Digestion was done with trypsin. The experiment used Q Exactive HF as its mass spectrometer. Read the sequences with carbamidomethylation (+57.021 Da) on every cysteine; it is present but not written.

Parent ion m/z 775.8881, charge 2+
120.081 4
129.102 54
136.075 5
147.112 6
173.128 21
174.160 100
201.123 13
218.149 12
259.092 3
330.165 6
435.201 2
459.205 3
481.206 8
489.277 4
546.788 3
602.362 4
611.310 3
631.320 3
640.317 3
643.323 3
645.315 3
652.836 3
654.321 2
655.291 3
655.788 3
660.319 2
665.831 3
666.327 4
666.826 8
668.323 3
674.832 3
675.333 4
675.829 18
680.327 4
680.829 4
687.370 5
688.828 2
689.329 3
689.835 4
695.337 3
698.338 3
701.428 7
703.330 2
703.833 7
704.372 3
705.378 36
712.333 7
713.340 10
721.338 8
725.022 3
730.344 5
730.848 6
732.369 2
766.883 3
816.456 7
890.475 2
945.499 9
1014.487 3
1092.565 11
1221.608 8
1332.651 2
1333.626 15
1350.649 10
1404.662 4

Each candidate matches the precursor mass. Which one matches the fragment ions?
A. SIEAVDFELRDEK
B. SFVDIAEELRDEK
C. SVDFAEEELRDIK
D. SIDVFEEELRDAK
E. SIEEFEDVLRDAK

Best fit: E

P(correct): 99%
Ion assignments:
120.081 imm(F)
129.102 y1-H2O
147.112 y1
173.128 a2
201.123 b2
218.149 y2
330.165 b3
459.205 b4
489.277 y4
546.788 y9^2+
602.362 y5
611.310 y10^2+
666.826 y11-H2O^2+
675.829 y11^2+
701.428 y6
732.369 y12^2+
766.883 precursor-H2O^2+
816.456 y7
945.499 y8
1092.565 y9
1221.608 y10
1332.651 y11-H2O
1333.626 b11
1350.649 y11
1404.662 b12